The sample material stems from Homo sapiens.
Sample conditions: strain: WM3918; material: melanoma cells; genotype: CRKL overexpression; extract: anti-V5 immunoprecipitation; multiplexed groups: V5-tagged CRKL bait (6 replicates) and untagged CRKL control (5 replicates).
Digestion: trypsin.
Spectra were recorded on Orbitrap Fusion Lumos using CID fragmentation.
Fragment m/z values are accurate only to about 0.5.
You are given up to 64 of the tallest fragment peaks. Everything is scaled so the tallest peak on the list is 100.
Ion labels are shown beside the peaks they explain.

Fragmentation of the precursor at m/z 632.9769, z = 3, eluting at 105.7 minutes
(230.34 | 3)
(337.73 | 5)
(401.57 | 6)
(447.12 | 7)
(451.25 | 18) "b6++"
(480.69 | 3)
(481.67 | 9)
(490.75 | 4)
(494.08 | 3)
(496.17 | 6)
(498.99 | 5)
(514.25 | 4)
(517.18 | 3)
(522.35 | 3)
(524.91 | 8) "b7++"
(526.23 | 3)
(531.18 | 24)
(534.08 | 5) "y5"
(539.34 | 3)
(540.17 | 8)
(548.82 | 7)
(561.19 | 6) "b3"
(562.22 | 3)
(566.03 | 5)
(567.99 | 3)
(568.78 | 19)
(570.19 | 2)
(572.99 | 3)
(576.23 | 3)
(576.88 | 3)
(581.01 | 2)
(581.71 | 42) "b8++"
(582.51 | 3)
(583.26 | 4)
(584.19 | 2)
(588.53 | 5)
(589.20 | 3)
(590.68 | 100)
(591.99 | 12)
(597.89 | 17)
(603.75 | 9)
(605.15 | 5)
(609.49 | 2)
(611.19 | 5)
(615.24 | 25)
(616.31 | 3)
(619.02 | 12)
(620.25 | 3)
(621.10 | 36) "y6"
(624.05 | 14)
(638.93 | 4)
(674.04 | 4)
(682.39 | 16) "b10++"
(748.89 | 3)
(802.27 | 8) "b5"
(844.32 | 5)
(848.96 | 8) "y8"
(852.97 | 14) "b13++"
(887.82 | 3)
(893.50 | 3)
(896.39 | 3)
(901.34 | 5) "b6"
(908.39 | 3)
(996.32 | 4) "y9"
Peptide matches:
* (+229.16)-SPFLQVFNNSPDESS | 90%
Modified residues: a TMT 6/10/11-plex tag on the N-terminus
Intensity explained: 30%
Protein: Protein transport protein Sec23B (SEC23B, Q15437)
Residues: 589-603
Organism: Homo sapiens
Stretches of unproven order: S1-F3, L4-Q5, P11-E13